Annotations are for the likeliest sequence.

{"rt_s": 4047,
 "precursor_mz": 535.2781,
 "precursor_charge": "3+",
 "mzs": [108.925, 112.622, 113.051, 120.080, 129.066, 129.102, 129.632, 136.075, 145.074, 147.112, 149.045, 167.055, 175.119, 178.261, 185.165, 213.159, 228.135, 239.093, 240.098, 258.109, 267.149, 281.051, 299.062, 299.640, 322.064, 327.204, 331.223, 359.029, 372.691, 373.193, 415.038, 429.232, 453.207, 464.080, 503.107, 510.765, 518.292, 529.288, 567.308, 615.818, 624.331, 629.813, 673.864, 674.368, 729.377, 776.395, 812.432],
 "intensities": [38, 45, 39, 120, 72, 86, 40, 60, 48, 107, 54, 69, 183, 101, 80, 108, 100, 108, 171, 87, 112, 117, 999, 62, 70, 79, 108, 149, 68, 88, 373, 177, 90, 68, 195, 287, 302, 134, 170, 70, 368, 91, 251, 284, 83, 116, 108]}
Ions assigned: y1 +R (175.119) | y2 +R (331.223) | y6^2 (372.691) | y7^2 +I (429.232) | y8^2 +Y (510.765) | y9^2 +I (567.308) | y10^2 +N (624.331) | y11^2 +V (673.864) | b2 +EQ (258.109) | y10-17^2 (615.818) | y12-17^2 (729.377) | b2-18 (240.098) | b4-18 (453.207) | int. VNI (327.204) | immonium Y (136.075) | y11^2 isotope (674.368)
Interpretation: EQVNIYISPNDRR - almost certain
Theoretical neutral mass: 1602.8114 Da; Explained intensity: 38%; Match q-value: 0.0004; Observed mass: 1602.812 Da; Stretches of unproven order: E1-Q2, S8-D11

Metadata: Conditions of this sample: organism: Saccharomyces cerevisiae. Digestion of the proteins employed trypsin. Fragmentation was done with HCD.